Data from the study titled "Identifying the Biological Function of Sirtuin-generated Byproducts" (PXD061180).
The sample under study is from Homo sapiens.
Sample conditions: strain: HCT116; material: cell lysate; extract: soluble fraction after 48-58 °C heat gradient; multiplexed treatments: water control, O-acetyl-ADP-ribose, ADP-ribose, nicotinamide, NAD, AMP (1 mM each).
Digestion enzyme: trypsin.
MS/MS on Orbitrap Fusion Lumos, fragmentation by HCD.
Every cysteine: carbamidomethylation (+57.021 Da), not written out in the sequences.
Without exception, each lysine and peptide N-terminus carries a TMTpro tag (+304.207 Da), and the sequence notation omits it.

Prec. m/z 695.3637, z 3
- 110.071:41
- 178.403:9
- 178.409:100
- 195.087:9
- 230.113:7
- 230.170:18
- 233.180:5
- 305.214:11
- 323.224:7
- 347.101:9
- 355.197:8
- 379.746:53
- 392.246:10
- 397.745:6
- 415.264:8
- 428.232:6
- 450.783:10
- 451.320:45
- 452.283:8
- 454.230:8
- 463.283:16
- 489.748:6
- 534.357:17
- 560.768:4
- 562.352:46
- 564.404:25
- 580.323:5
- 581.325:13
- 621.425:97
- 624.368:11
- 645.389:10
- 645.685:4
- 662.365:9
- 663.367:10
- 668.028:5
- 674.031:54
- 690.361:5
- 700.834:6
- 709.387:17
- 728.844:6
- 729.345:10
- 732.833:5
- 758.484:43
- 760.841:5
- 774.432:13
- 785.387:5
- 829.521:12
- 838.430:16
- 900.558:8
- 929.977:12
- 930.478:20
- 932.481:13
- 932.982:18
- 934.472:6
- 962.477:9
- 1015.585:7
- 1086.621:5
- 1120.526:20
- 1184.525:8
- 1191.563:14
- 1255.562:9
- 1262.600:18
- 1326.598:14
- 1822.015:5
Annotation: 110.07: H immonium; 195.09: internal-HG; 305.21: intact tag; 347.10: internal-CAD; 379.75: y4++; 392.25: b1; 415.26: y5++; 450.78: y6++; 451.32: y1; 463.28: b2; 534.36: a3; 562.35: b3; 564.40: y2; 621.43: y3; 645.39: b4-CH4SO; 674.03: p-CH4SO+++; 709.39: b4; 758.48: y4; 760.84: b12++; 774.43: b5-CH4SO; 829.52: y5; 838.43: b5; 900.56: y6; 1015.59: y7; 1086.62: y8; 1120.53: b8-CH4SO; 1184.53: b8; 1191.56: b9-CH4SO; 1255.56: b9; 1262.60: b10-CH4SO; 1326.60: b10
Sequences that fit: {"SAVM[Oxidation]ECADAAHGLK": "very strong"}
Error: +0.3 ppm; Share of listed intensity explained: 64%; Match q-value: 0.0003; Precursor neutral mass: 2083.069 Da; Specificity: one end was not made by the enzyme